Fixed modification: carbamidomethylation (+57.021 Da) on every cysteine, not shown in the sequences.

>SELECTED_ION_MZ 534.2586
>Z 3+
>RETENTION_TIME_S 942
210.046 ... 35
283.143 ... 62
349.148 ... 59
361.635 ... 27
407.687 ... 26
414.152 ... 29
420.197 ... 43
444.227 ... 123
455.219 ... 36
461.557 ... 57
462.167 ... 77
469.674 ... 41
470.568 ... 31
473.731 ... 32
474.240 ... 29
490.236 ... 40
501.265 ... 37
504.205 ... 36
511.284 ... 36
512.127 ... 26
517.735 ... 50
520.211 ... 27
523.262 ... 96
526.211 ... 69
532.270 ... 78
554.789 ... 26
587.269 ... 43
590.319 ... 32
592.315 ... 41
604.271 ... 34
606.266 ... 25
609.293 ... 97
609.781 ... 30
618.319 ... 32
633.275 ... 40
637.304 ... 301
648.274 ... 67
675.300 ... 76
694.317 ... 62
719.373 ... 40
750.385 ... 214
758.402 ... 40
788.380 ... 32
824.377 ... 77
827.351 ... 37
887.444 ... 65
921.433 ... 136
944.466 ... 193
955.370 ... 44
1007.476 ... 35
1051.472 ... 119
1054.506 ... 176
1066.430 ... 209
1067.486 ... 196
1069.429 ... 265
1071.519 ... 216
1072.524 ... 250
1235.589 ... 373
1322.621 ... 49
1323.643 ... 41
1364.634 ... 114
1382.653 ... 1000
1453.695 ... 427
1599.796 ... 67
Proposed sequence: FAFYQGHLNAYNR [very high, 99%]
Formula: C75H101N21O19
Intensity explained: 49%
Backbone bonds with an ion: 9 of 12
Source protein: Glycoside hydrolase family 31 (Amuc_1008, B2UQU9)
Position in protein: 277-289
Organism: Akkermansia muciniphila
Observed mass: 1599.754 Da
Order not shown by the fragments: A10-R13
Fragment ions: 349.148 is int(YQG), 444.227 is y7^2, 461.557 is y11^3, 473.731 is b8-H2O^2, 523.262 is y4, 609.781 is y10-NH3^2, 637.304 is y5, 750.385 is y6, 887.444 is y7, 944.466 is y8, 1072.524 is y9, 1235.589 is y10, 1382.653 is y11, 1453.695 is y12

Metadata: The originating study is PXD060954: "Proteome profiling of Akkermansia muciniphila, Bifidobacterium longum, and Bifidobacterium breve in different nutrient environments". Organism(s): Akkermansia muciniphila ATCC BAA-835. Sample conditions: strain: ATCC BAA-835; treatment: monoculture; medium: BHI base medium; material: cell pellet; time: 24 h. The digesting enzyme was trypsin. The peptides were measured on timsTOF Pro.